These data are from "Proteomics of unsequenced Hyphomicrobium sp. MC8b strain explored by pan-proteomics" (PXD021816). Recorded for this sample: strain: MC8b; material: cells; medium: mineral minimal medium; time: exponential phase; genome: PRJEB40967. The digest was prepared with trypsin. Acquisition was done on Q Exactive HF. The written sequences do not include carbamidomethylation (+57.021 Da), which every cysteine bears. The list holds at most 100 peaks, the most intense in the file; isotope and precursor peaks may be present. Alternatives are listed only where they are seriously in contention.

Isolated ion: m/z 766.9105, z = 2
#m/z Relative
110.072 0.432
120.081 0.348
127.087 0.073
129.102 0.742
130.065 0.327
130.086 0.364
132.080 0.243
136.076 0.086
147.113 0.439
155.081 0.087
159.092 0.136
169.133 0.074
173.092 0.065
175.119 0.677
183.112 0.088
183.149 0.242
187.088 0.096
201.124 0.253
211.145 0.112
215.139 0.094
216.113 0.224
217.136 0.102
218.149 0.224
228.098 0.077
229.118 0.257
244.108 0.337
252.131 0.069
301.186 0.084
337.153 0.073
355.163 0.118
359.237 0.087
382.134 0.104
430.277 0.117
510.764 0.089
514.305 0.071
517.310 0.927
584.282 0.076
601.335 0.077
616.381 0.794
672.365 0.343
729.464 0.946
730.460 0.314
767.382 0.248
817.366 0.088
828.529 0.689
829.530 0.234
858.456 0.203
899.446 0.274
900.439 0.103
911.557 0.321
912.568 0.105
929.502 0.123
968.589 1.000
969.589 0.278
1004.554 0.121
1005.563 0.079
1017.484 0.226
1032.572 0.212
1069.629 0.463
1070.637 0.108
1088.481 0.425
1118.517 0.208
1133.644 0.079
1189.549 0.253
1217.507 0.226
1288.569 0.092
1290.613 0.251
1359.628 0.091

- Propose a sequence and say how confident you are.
  LDGNTGM[Oxidation]VLVSAAIR
Estimated confidence: 0.99

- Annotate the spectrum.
  175.12 (y1), 359.24 (y3), 430.28 (y4), 517.31 (y5), 616.38 (y6), 729.46 (y7), 828.53 (y8), 1032.57 (y10), 1133.64 (y11), 229.12 (b2), 968.59 (y10-64), 201.12 (a2), 829.53 (y8 iso1), 969.59 (y10-64 iso1)